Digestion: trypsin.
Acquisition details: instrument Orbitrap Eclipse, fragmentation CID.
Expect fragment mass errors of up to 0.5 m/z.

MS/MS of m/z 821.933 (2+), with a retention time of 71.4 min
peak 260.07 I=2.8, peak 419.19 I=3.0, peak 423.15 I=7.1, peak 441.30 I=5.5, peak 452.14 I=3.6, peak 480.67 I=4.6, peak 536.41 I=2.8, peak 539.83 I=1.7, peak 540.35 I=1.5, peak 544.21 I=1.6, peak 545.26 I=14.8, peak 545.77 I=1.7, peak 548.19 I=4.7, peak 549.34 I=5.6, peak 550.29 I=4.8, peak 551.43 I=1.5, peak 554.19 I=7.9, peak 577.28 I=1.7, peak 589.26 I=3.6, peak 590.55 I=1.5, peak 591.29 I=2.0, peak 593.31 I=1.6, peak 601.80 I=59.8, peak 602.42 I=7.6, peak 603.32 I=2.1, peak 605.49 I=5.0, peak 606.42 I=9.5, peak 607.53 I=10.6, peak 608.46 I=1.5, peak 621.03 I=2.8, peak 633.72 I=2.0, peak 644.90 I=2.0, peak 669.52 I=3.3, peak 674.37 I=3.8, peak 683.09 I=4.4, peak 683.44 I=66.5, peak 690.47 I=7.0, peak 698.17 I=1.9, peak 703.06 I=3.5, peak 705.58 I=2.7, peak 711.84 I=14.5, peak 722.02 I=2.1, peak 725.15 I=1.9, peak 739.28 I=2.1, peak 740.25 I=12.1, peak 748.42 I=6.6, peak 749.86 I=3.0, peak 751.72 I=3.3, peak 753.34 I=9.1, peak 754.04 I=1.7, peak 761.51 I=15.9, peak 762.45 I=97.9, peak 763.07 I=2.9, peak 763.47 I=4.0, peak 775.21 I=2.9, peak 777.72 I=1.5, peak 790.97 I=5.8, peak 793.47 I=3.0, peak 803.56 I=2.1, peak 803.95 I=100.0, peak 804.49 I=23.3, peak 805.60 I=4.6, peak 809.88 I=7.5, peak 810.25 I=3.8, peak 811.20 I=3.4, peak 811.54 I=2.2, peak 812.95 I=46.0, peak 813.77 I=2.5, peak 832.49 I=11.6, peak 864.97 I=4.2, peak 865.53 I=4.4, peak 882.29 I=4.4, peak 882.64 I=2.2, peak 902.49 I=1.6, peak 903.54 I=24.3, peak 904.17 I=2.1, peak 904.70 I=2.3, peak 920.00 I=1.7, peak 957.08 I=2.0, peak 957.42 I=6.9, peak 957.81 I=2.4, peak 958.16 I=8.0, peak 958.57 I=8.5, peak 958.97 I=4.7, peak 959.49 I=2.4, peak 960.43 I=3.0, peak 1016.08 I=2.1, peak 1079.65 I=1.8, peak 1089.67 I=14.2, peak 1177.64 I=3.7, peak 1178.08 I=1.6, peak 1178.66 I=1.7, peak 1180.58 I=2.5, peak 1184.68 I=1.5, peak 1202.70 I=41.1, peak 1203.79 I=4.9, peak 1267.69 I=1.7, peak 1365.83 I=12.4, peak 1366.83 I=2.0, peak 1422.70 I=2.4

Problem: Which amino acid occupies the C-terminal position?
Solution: T (threonine).

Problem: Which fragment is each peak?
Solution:
mz,ion
441.30,y(4)
554.19,y(5)
683.44,y(6)
740.25,y(7)
811.54,y(8)
690.47,b(4)
761.51,b(5)
832.49,b(6)
903.54,b(7)
1089.67,b(9)
1202.70,b(10)
1365.83,b(11)
1422.70,b(12)
260.07,y(3)-H2O
423.15,y(4)-H2O
536.41,y(5)-H2O
793.47,y(8)-H2O
1184.68,b(10)-H2O
549.34,a(3)
804.49,a(6)
812.95,parent-H2O++
1203.79,b(10) 13C
1366.83,b(11) 13C

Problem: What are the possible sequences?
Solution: [TMTpro]-NGTLAAAGELYGTT
P(correct): 99%
Lower-ranked matches: nothing close

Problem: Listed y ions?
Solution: y4, y5, y6, y7 and y8.

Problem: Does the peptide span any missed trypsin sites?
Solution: Zero missed sites.

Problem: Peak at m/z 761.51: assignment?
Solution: Peak m/z 761.51 -> b(5): the first 5 residues (NGTLA), charge 1+.